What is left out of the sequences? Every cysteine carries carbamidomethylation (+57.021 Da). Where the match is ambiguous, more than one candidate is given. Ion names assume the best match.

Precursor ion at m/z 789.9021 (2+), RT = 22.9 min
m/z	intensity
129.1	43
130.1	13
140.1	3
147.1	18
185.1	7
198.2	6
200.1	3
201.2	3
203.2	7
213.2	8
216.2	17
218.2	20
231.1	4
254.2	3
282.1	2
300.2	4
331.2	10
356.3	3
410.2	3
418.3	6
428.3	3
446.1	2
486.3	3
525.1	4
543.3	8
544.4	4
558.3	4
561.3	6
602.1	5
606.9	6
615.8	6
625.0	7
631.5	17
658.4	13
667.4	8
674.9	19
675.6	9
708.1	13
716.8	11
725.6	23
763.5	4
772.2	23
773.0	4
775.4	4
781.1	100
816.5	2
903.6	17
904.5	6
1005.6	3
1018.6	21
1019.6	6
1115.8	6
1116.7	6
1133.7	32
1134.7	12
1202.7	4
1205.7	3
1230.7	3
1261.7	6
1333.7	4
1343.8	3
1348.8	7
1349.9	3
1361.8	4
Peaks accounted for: y(1) +K 147.1; y(2) +A 218.2; y(3) +L 331.2; y(7) 816.5; y(8) +S 903.6; y(9) +D 1018.6; y(10) +D 1133.7; y(11) +K 1261.7; y(11)++ 631.5; y(12) +S 1348.8; y(12)++ 674.9; y(13)++ +T 725.6; b(2) +ET 231.1; b(4) +SK 446.1; b(5) +D 561.3; b(7) +DS 763.5; b(12) 1361.8; y(1)-H2O 129.1; y(2)-H2O 200.1; y(2)-NH3 201.2; b(2)-H2O 213.2; b(3)-H2O 300.2; b(4)-H2O 428.3; b(5)-H2O 543.3; b(6)-H2O 658.4; b(11)-H2O 1230.7; b(12)-H2O 1343.8; b(13)-H2O++ 708.1; a(2) 203.2; a(12) 1333.7; prec-H2O++ 781.1; b(5)-H2O isotope 544.4; y(8) isotope 904.5; y(9) isotope 1019.6; y(10) isotope 1134.7; y(12) isotope 1349.9
Possible peptides:
1. ETSKDDSERLSLAK	99%
PTMs: none
Formula: C64H111N19O27
Calculated monoisotopic mass: 1577.7897 Da
Source protein: Phosphoglycerate kinase (pgk, A0QWW3)
Location: 127-140
Residues the ladder does not order: E8-S11

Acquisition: Material from Mycolicibacterium smegmatis was analysed. Recorded for this sample: material: whole cells; medium: Middlebrook 7H9; time: mid-exponential phase (OD600 0.8); genotype: wild type. The digesting enzyme was trypsin. Spectrometer: Orbitrap Fusion. Fragment m/z values are accurate only to about 0.5.